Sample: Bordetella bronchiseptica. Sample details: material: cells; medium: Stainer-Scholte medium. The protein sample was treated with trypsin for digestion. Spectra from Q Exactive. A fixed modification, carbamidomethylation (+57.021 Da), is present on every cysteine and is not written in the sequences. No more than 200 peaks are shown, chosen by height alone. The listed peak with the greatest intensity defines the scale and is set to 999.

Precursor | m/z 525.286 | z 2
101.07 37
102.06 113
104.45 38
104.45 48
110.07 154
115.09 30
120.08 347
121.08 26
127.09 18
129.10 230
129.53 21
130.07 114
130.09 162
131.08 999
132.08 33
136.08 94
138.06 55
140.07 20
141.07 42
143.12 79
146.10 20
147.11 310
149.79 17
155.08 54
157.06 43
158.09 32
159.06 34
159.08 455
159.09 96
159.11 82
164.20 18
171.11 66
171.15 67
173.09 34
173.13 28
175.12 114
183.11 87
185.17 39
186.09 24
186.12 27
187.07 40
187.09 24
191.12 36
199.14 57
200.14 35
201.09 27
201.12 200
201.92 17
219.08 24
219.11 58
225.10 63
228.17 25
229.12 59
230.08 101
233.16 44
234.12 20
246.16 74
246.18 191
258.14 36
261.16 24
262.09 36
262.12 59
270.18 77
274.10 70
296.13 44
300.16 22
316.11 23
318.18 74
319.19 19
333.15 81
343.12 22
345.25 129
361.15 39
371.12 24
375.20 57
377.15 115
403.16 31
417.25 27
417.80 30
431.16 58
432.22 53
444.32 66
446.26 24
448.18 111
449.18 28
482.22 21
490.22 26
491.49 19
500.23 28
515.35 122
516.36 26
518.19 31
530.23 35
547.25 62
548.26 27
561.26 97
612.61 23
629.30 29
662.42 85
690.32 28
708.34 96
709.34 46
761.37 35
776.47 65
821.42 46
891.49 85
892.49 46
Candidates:
1. SADNFAVVVK, firm
Calculated mass: 1048.5553 Da
Cleavages seen: 8 of 9
Organism: Bordetella bronchiseptica
Interpreted peaks:
147.11 → y1
246.18 → y2
345.25 → y3
444.32 → y4
515.35 → y5
662.42 → y6
776.47 → y7
891.49 → y8
159.08 → b2
274.10 → b3
129.10 → y1-18
130.09 → y1-17
228.17 → y2-18
141.07 → b2-18
371.12 → b4-17
518.19 → b5-17
131.08 → a2
143.12 → internal AV-28
171.11 → internal AV
171.15 → internal VV-28
187.07 → internal AD
191.12 → internal FA-28
199.14 → internal VV
219.11 → internal FA
230.08 → internal DN
234.12 → internal NF-28
262.12 → internal NF
270.18 → internal AVV
318.18 → internal FAV
333.15 → internal NFA
377.15 → internal DNF
417.25 → internal FAVV
432.22 → internal NFAV
448.18 → internal ADNF
120.08 → imm F
121.08 → imm F iso1
132.08 → a2 iso1
319.19 → internal FAV iso1
449.18 → internal ADNF iso1
516.36 → y5 iso1
892.49 → y8 iso1